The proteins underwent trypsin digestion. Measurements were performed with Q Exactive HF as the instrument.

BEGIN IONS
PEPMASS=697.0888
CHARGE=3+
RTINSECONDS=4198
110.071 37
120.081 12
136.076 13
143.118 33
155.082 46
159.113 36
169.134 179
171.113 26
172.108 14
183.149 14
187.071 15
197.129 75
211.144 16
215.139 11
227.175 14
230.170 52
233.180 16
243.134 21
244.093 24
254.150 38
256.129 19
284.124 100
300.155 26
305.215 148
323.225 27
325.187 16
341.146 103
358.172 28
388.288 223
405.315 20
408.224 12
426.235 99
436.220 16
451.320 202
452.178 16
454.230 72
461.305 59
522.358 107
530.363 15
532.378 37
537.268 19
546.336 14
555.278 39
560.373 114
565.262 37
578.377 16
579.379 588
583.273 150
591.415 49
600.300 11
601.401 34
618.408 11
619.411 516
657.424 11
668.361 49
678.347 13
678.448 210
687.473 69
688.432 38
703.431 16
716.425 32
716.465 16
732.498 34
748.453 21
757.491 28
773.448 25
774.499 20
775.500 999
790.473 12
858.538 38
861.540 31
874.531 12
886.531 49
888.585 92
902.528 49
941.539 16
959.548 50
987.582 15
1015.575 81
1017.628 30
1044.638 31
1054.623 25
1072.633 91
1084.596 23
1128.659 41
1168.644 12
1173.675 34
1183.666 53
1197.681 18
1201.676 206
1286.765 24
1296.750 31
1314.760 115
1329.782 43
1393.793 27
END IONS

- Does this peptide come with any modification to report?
  Yes, the peptide has a TMTpro tag on K3 and a TMTpro tag on K15.

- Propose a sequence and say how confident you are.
  SVK[+304.2071]PGEGLELPVGAK[+304.2071] 99%

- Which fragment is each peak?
  y5 775.500, y3 579.379, b3 619.411, y4 678.448, b9 1201.676, y1 451.320, internal PV-CO 169.134, internal PGEGLE 583.273, tag ion 305.215, b10 1314.760, y2 522.358, internal PGEG 341.146, internal PGE 284.124, y6 888.585, b8 1072.633, internal PV 197.129, internal PGEGL 454.230, b9-H2O 1183.666, b7 959.548, a3 591.415, b6 902.528, internal PG 155.082, internal PVG 254.150, internal VK[+304.2071] 532.378, a2 159.113, b3-H2O 601.401, a9 1173.675, internal GL-CO 143.118, internal K[+304.2071]PGE 716.425, b10-H2O 1296.750, a8 1044.638, y7 1017.628, b11-H2O 1393.793, internal EGL 300.155, internal GL 171.113, b8-H2O 1054.623, internal GEG 244.093, a10 1286.765, internal LE 243.134, b4 716.465, b7-H2O 941.539, internal LP 211.144, internal PVGA 325.187, internal K[+304.2071]P 530.363, internal GE 187.071, internal LP-CO 183.149, a6 874.531, internal LE-CO 215.139

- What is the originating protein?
  SH3 and multiple ankyrin repeat domains protein 2 (Shank2, Q9QX74), residues 1264 to 1278 (not unique: other genes encoding it, 1).

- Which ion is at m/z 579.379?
  The peak at m/z 579.379 belongs to y3, i.e. the last 3 residues (GAK), charge 1+.

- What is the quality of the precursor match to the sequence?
  +0.3 ppm, based on a calculated m/z of 697.0886.